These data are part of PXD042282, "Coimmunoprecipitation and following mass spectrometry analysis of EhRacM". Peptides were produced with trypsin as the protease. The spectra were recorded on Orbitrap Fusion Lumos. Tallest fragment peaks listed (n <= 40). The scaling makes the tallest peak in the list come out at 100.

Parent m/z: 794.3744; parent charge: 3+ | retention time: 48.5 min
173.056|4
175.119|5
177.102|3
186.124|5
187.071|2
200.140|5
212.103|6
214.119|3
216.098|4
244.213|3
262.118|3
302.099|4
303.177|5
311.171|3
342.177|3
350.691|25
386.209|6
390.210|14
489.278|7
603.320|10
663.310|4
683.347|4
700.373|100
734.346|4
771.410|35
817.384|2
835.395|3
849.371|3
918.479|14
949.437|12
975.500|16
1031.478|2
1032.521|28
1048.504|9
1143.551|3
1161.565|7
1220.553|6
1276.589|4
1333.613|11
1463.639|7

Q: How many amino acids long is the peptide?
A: A total of 24 residues.

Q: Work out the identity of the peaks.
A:
  173.056 int GD
  175.119 y1
  186.124 int NV-CO
  187.071 int DA
  200.140 b2
  212.103 int PN
  214.119 int NV
  216.098 int TN
  262.118 int GGF
  302.099 int GDE
  303.177 y3
  311.171 int PNV
  342.177 y7-NH3^2+
  350.691 y7^2+
  386.209 y8^2+
  390.210 y4
  489.278 y5
  603.320 y6
  663.310 b6
  683.347 y7-NH3
  700.373 y7
  734.346 b7
  771.410 y8
  817.384 b8-H2O
  835.395 b8
  918.479 y9
  949.437 b9
  975.500 y10
  1031.478 b10-NH3
  1032.521 y11
  1048.504 b10
  1143.551 y12-H2O
  1161.565 y12
  1220.553 b12
  1276.589 y13
  1333.613 y14
  1463.639 b15

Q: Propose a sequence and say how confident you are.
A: AKYGQDATNVGDEGGFAPNVSGAR
Chance of being right: 0.99